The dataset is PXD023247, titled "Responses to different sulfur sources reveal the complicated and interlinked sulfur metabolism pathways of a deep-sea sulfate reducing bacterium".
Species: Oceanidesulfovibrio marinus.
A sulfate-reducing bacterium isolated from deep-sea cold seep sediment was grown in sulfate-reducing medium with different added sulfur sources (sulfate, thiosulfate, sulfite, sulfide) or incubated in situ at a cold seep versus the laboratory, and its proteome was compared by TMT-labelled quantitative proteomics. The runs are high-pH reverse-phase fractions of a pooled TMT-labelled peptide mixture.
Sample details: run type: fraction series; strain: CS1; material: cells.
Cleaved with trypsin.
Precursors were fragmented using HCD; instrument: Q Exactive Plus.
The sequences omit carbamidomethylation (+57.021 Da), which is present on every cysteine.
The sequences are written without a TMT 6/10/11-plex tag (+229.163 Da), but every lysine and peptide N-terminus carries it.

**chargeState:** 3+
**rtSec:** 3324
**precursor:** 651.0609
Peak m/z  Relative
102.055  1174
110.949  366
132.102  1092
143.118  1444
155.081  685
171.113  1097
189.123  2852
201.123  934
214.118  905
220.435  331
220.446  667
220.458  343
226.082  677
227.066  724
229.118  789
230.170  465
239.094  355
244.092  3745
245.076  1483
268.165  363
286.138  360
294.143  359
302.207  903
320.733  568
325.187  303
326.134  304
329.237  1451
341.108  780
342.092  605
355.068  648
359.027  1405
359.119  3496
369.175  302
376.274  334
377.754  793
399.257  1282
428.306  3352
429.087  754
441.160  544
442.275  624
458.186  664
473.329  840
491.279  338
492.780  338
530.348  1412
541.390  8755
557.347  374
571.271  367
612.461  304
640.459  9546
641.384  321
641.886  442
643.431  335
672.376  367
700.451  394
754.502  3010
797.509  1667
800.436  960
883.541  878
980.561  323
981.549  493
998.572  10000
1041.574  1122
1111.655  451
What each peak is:
376.274 → y1 +K
473.329 → y2 +P
530.348 → y3 +G
643.431 → y4 +L
700.451 → y5 +G
797.509 → y6 +P
399.257 → y6^2+
557.347 → b3 +DLV
672.376 → b4 +D
800.436 → b5 +Q
1041.574 → b8 +LAG
230.170 → whole tag
Assignment: DLVDQLAGLPGLGPK
Confidence: 0.90
Lower-ranked matches: nothing close
Modifications: only the fixed ones
Elemental formula: C83[13C]8H153N19[15N]2O25
Precursor mass error: +2.7 ppm
Matched intensity: 11%
Backbone bonds with an ion: 10 of 14
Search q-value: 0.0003
Probably mixed in: VVLVNEDLGL (2+, m/z 650.39): y1 132.102, y2 189.123, y3 302.207, b2 428.306, b3 541.390, b4 640.459, b5 754.502, b6 883.541, b7 998.572, b8 1111.655